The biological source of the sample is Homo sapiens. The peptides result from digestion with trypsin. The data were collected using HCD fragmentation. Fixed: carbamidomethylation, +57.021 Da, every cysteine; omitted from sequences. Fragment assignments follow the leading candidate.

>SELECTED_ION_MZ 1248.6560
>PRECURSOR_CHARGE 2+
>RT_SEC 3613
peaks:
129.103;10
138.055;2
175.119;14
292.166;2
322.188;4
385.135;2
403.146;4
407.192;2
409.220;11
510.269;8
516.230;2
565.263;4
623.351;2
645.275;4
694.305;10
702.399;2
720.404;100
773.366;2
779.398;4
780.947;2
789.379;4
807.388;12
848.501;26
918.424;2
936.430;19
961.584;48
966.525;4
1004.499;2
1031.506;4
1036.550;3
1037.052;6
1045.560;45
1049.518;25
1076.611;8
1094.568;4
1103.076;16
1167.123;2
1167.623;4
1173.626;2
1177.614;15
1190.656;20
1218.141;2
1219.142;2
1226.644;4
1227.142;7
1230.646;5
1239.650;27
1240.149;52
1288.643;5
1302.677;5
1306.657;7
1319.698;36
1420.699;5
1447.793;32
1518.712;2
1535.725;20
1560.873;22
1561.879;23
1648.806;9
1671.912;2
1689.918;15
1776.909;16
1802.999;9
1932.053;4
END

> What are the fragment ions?
- 175.119: y1
- 322.188: y2
- 409.220: y3
- 510.269: y4
- 623.351: y5
- 720.404: y6
- 848.501: y7
- 961.584: y8
- 1076.611: y9
- 1190.656: y10
- 1319.698: y11
- 1447.793: y12
- 1560.873: y13
- 780.947: y13^2
- 1689.918: y14
- 1802.999: y15
- 1932.053: y16
- 966.525: y16^2
- 1045.560: y18^2
- 1103.076: y19^2
- 1167.123: y20^2
- 292.166: b2
- 407.192: b3
- 565.263: b5
- 694.305: b6
- 807.388: b7
- 936.430: b8
- 1049.518: b9
- 1177.614: b10
- 1306.657: b11
- 1420.699: b12
- 1535.725: b13
- 1648.806: b14
- 1776.909: b15
- 702.399: y6-H2O
- 1173.626: y10-NH3
- 1302.677: y11-NH3
- 1671.912: y14-H2O
- 1036.550: y18-H2O^2
- 1037.052: y18-NH3^2
- 1094.568: y19-NH3^2
- 789.379: b7-H2O
- 918.424: b8-H2O
- 1031.506: b9-H2O
- 1288.643: b11-H2O
- 1518.712: b13-NH3
- 779.398: a7
- 1239.650: precursor-H2O^2
- 1240.149: precursor-NH3^2
- 403.146: DGTE internal
- 1167.623: y20^2 13C
- 1561.879: y13 13C

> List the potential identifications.
YKDGTELELKENDIKPLTSFR
Probability: 99%
Lower-ranked matches: nothing close

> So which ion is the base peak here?
m/z 720.404 corresponds to y6, i.e. the last 6 residues (PLTSFR), charge 1+.

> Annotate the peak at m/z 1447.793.
The ion y12 accounts for m/z 1447.793: the last 12 residues (KENDIKPLTSFR), charge 1+.

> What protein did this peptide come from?
Delta(14)-sterol reductase LBR (LBR, Q14739), residues 41 to 61.

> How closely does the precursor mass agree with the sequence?
The calculated m/z is 1248.6527, so the error is +2.7 ppm.